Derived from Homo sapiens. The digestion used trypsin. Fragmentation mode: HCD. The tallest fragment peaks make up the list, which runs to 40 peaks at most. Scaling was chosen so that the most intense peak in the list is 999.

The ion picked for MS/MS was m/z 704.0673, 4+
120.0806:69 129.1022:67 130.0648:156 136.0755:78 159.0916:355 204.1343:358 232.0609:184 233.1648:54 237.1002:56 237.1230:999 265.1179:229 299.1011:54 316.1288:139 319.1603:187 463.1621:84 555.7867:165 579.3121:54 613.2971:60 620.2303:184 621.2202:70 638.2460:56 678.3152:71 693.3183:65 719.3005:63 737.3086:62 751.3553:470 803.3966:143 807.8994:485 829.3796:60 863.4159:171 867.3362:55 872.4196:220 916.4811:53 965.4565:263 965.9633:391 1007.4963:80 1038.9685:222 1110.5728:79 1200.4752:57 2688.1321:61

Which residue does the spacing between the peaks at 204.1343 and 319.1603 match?
The two peaks differ by 115.0260; this matches aspartate (D), residue mass 115.0269.

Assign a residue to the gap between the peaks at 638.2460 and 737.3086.
Difference 99.0626, in line with valine (V) (residue mass 99.0684).

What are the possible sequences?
{"TYGDNSVM(+15.99)WEIFEDGHLSHFIDGK": 0.99}

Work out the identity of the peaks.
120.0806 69 Imm-F
129.1022 67 y1-H2O
130.0648 156 unknown
136.0755 78 Imm-Y
159.0916 355 Imm-W
204.1343 358 y2
232.0609 184 unknown
233.1648 54 unknown
237.1002 56 unknown
237.1230 999 a2
265.1179 229 b2
299.1011 54 unknown
316.1288 139 int. WE
319.1603 187 y3
463.1621 84 int. M(+15.99)WE
555.7867 165 y10^2
579.3121 54 y5
613.2971 60 y11^2
620.2303 184 b6-H2O
621.2202 70 b6-NH3
638.2460 56 b6
678.3152 71 unknown
693.3183 65 unknown
719.3005 63 b7-H2O
737.3086 62 b7
751.3553 470 y13^2
803.3966 143 y7
807.8994 485 y14^2
829.3796 60 unknown
863.4159 171 y15-H2O^2
867.3362 55 unknown
872.4196 220 y15^2
916.4811 53 y8
965.4565 263 y16^2
965.9633 391 y16^2 M+1
1007.4963 80 unknown
1038.9685 222 y17^2
1110.5728 79 y10
1200.4752 57 unknown
2688.1321 61 unknown

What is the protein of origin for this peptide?
PR domain zinc finger protein 14 (PRDM14, Q9GZV8), residues 295 to 318.

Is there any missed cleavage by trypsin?
None.

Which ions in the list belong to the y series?
y2, y3, y5, y7, y8, y10, y11, y13, y14, y15, y16 and y17.